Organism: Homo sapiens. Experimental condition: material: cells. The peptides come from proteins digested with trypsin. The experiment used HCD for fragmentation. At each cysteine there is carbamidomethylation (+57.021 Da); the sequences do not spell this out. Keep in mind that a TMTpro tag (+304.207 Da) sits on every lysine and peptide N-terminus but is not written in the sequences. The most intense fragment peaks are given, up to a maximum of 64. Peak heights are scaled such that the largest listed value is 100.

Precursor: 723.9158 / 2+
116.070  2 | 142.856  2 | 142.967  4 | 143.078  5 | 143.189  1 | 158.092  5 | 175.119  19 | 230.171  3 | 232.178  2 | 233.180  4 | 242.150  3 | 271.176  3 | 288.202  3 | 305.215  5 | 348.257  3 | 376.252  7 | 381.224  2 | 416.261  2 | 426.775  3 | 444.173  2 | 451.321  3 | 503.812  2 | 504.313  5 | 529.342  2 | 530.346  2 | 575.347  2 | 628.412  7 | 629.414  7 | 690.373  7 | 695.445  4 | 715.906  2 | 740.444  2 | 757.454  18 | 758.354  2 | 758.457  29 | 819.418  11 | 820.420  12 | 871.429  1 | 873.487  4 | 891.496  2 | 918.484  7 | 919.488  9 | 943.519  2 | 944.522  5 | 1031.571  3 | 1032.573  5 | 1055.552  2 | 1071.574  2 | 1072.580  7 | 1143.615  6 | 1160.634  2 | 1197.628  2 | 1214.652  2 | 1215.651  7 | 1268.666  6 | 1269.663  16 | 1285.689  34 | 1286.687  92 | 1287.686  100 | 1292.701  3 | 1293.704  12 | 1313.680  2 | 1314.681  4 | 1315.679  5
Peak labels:
y(1)-17	158.09
y(1)	175.12
y(2)-17	271.18
y(2)	288.20
tag ion	305.22
a(1)	348.26
b(1)	376.25
y(3)	416.26
internal-QADE	444.17
b(2)	504.31
y(4)	529.34
b(3)	575.35
y(5)	628.41
b(4)	690.37
y(6)	757.45
b(5)	819.42
b(5) 13C	820.42
b(6)	918.48
y(8)	943.52
b(7)	1031.57
y(9)	1071.57
Candidate peptides: {"AQADEVLQLR": "99%"}
Modifications: only the fixed ones
Elemental formula: C56[13C]7H108N16[15N]2O20
Error: +0.5 ppm
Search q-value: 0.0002
Protein's organism: Homo sapiens